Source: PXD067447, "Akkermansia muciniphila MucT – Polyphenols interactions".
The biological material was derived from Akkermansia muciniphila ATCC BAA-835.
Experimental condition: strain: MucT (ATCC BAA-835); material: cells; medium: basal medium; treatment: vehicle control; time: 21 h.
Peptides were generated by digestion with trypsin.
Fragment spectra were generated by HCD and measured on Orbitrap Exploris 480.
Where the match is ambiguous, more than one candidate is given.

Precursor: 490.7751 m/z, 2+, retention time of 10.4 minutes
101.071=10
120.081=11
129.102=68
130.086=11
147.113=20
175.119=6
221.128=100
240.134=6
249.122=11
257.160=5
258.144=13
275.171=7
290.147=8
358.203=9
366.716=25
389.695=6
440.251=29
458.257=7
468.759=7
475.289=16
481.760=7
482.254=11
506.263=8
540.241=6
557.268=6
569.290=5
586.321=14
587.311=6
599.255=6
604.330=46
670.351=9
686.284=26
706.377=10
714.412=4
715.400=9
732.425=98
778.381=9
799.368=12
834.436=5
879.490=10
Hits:
* TFKESLQK, probability 99%
Molecular formula: C44H73N11O14
Calculated mass: 979.5338 Da
Mass error: +1.8 ppm
Organism: Akkermansia muciniphila
Neutral mass: 979.536 Da
Residues the ladder does not order: S5-L6
Annotation:
101.071 immonium Q
120.081 immonium F
129.102 y(1)-H2O
130.086 y(1)-NH3
147.113 y(1)
221.128 a(2)
249.122 b(2)
257.160 y(2)-H2O
258.144 y(2)-NH3
275.171 y(2)
358.203 y(6)-NH3++
366.716 y(6)++
440.251 y(7)++
458.257 y(4)-NH3
475.289 y(4)
506.263 b(4)
586.321 y(5)-H2O
604.330 y(5)
706.377 b(6)
714.412 y(6)-H2O
715.400 y(6)-NH3
732.425 y(6)
834.436 b(7)
879.490 y(7)
Another precursor seems to contribute: KNAENIISGHDDR/3 at m/z 490.24, with y(1) 175.119, y(2) 290.147, b(5) 557.268, y(5) 599.255, b(6) 670.351, y(6) 686.284, y(7) 799.368